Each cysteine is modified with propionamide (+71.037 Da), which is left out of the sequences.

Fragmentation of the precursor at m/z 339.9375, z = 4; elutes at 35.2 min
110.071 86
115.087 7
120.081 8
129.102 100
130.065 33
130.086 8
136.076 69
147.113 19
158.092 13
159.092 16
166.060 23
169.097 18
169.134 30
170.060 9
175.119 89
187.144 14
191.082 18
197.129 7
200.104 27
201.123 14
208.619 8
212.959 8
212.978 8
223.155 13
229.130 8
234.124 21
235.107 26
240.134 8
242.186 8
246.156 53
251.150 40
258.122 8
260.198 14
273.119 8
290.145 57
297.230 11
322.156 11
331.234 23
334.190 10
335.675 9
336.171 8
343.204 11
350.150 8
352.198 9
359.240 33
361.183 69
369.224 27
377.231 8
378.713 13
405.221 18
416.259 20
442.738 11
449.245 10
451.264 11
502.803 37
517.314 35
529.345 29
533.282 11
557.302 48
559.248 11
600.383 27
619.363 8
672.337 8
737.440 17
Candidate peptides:
1) KEWDLKPVADR [99%]
PTMs: none | Chemical formula: C61H97N17O18 | Calculated monoisotopic mass: 1355.7197 Da | Precursor mass error: +0.8 ppm | Backbone bonds with an ion: 7 of 10 | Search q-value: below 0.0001 | Measured neutral mass: 1355.721 Da
Peak identities:
110.071 86 ?
115.087 7 ?
120.081 8 ?
129.102 100 ?
130.065 33 ?
130.086 8 ?
136.076 69 ?
147.113 19 ?
158.092 13 y1-NH3+
159.092 16 imm(W)
166.060 23 ?
169.097 18 ?
169.134 30 ?
170.060 9 ?
175.119 89 y1+
187.144 14 ?
191.082 18 ?
197.129 7 ?
200.104 27 ?
201.123 14 ?
208.619 8 ?
212.959 8 ?
212.978 8 ?
223.155 13 ?
229.130 8 ?
234.124 21 ?
235.107 26 ?
240.134 8 b2-H2O+
242.186 8 ?
246.156 53 ?
251.150 40 ?
258.122 8 ?
260.198 14 ?
273.119 8 y2-NH3+
290.145 57 y2+
297.230 11 ?
322.156 11 ?
331.234 23 ?
334.190 10 ?
335.675 9 prec-NH3++++
336.171 8 ?
343.204 11 y6++
350.150 8 ?
352.198 9 ?
359.240 33 ?
361.183 69 y3+
369.224 27 ?
377.231 8 ?
378.713 13 ?
405.221 18 ?
416.259 20 ?
442.738 11 ?
449.245 10 b7++
451.264 11 ?
502.803 37 ?
517.314 35 ?
529.345 29 ?
533.282 11 ?
557.302 48 y5+
559.248 11 b4+
600.383 27 ?
619.363 8 ?
672.337 8 b5+
737.440 17 ?

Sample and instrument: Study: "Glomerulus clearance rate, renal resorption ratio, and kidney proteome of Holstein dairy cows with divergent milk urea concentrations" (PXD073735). Taxonomy: Bos taurus. Cleaved with trypsin. Instrument for these spectra: Q Exactive HF.